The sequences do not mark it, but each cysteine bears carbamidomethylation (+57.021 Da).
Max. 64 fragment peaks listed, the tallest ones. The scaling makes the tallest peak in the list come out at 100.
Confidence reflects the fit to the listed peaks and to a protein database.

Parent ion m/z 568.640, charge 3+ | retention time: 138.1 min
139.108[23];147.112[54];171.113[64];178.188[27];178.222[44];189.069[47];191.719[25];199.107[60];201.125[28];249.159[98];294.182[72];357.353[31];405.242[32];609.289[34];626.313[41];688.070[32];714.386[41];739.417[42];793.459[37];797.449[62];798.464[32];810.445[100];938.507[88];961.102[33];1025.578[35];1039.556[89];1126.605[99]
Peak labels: 147.112 = y1 +K, 294.182 = y2 +F, 797.449 = y6, 1025.578 = y8 +DL, 1126.605 = y9 +T, 714.386 = y12++ +GMI, 405.242 = y3-NH3, 249.159 = a2
Putative peptide: LYGMITDLFIDKFK (90%)
Formula: C82H126N16O21S
Theoretical neutral mass: 1702.9004 Da
Matched intensity: 36%
Cleavages seen: 6 of 13
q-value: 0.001
From protein: BBSome complex member BBS7 (BBS7, Q8IWZ6)
Protein positions: 670-683
Taxon: Homo sapiens
Measured neutral mass: 1702.898 Da

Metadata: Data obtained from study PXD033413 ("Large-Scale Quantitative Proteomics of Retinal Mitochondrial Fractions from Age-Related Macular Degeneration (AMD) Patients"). Species: Homo sapiens. Sample conditions: material: retinal pigment epithelium, organelle-enriched fraction; clinical group: early AMD (Minnesota Grading System stage 2). The protease used was trypsin. MS/MS acquired on Orbitrap Fusion Lumos.